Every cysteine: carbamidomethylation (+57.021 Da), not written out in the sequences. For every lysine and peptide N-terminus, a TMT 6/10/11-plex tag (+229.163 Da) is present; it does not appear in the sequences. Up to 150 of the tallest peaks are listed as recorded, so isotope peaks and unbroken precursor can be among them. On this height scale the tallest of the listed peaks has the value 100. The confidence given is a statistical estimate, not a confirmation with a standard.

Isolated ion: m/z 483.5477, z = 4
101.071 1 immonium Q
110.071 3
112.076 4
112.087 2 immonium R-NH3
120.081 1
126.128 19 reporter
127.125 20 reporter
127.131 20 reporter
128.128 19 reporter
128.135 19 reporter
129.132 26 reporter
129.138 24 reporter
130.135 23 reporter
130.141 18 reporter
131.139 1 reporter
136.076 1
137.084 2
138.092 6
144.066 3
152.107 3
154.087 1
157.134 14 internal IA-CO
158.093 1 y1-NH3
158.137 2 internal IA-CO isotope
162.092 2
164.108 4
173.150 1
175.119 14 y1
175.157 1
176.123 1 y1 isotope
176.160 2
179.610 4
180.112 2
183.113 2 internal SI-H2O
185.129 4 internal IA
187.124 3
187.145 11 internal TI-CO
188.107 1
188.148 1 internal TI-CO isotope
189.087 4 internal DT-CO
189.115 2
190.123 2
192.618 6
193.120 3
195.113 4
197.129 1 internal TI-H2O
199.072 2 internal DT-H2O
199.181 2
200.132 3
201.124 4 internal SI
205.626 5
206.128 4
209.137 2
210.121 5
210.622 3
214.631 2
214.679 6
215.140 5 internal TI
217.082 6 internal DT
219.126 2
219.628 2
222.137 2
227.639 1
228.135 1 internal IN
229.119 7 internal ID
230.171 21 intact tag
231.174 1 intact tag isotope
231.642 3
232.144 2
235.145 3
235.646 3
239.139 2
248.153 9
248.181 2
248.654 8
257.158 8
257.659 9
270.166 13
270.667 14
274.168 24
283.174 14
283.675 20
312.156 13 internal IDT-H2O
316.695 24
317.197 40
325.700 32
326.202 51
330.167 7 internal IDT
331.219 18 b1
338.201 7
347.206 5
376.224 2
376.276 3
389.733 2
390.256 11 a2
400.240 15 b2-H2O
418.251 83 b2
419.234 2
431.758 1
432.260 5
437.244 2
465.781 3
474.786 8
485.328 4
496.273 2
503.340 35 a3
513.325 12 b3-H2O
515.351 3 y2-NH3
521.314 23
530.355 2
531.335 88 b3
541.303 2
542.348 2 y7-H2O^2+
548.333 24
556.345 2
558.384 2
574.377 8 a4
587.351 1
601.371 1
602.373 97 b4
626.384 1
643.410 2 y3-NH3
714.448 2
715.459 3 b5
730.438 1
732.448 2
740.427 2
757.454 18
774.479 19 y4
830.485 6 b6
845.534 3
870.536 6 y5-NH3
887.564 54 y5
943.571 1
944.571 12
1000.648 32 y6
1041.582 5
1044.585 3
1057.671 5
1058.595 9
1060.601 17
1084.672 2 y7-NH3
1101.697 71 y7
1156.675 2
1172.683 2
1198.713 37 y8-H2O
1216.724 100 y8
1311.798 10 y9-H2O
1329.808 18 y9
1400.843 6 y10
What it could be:
1. TSIAIDTIINQKR, probability 0.99
Modified residues: only the fixed ones; Formula: C79[13C]8H153N21[15N]2O25; Calculated monoisotopic mass: 1930.1617 Da; Matched intensity: 65%; Taxon: Homo sapiens; Observed mass: 1930.162 Da; Order not shown by the fragments: N10-K12

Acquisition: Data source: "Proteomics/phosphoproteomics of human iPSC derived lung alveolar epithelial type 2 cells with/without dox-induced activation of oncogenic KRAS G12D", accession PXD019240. Taxon: Homo sapiens. For digestion, trypsin was used. MS instrument: Q Exactive HF-X. Note that fragments of known charge are reported as if singly charged.